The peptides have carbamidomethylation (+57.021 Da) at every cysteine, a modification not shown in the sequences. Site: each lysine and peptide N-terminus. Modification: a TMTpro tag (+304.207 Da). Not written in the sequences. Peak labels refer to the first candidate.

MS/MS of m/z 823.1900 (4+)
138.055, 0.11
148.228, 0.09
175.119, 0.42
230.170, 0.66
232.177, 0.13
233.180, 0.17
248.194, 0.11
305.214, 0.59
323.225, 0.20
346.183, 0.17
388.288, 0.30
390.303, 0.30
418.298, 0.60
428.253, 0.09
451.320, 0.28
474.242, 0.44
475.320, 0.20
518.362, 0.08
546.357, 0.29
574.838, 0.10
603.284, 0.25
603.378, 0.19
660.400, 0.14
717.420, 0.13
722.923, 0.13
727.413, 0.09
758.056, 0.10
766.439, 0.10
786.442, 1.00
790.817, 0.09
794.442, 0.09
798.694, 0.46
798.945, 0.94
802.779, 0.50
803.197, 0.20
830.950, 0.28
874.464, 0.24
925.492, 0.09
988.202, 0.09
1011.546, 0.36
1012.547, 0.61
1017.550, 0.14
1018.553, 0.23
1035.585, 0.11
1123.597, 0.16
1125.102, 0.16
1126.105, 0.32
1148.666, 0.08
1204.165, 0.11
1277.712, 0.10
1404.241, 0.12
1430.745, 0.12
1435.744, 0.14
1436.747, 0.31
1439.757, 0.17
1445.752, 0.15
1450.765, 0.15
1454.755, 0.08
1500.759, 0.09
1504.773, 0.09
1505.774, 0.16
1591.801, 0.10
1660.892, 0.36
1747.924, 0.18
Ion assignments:
b7-H3PO4	786.442
parent-H3PO4⁴⁺+i	798.945
b1	418.298
cleaved tag	305.214
y16³⁺	802.779
parent-H3PO4⁴⁺	798.694
y4	474.242
y1	175.119
y12	1660.892
a1	390.303
b3	546.357
y12²⁺	830.950
y5	603.284
y13²⁺	874.464
y6-NH3	1018.553
b2	475.320
b4	603.378
y13	1747.924
y3	346.183
b5	660.400
b10-H3PO4²⁺	722.923
b6	717.420
y6	1035.585
b11-H3PO4²⁺	766.439
y8	1277.712
y7²⁺	574.838
y14³⁺	727.413
y7	1148.666
a3	518.362
ID: LGAGGGS(ph)PEKSPSAQELKEQGNR
ID confidence: 99%
Modifications: phosphorylation on S7 | Chemical formula: C118[13C]21H233N34[15N]6O48P | Calculated monoisotopic mass: 3288.7285 Da | Precursor error: +0.7 ppm | Intensity explained: 58% | Taxon: Homo sapiens | Neutral mass: 3288.731 Da

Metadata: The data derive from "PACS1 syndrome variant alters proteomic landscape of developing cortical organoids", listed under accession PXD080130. The sample was obtained from Homo sapiens. The sample: material: cortical organoids. The protease used was trypsin. Acquired on Orbitrap Fusion Lumos with HCD.